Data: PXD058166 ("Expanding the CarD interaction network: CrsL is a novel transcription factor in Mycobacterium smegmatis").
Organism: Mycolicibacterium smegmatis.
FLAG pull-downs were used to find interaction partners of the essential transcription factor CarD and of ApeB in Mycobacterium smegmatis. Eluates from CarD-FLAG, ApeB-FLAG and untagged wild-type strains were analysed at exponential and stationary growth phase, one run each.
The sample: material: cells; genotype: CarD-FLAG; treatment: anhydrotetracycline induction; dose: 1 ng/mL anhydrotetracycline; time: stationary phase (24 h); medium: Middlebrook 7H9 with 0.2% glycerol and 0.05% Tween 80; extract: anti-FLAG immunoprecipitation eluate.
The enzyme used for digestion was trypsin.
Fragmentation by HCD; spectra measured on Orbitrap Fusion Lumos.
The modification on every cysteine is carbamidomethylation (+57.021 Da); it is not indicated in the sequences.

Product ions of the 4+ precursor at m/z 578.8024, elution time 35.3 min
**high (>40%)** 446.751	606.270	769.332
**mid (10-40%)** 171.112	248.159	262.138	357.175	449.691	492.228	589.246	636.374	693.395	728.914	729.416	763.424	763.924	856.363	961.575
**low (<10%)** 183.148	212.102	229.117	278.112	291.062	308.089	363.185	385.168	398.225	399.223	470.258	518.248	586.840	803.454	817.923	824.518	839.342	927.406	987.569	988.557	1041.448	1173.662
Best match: AVIDALKIHPNVNASYNEDTK - near certain, 99%
PTMs: none
Elemental formula: C101H162N28O34
Share of listed intensity explained: 69%
Bonds covered: 14 of 20
From protein: Dihydrolipoamide acetyltransferase component of pyruvate dehydrogenase complex (sucB, I7GD73)
Protein positions: 413-433
Taxon: Mycolicibacterium smegmatis
Stretches of unproven order: A1-V2, I3-D4, L6-I8, P10-N11, T20-K21
Ion assignments: y_2 at 248.159, y_3 at 363.185, y_4 at 492.228, y_5 at 606.270, y_6 at 769.332, y_6++ at 385.168, y_7 at 856.363, y_8 at 927.406, y_9 at 1041.448, b_2 at 171.112, b_4 at 399.223, b_5 at 470.258, b_8 at 824.518, b_9 at 961.575, b_11++ at 586.840, b_12++ at 636.374, b_13++ at 693.395, b_14++ at 728.914, y_5-NH3 at 589.246, y_7-NH3 at 839.342, b_15-H2O++ at 763.424, PN internal at 212.102, ID internal at 229.117, YN internal at 278.112, b_14++ M+1 at 729.416, b_15-H2O++ M+1 at 763.924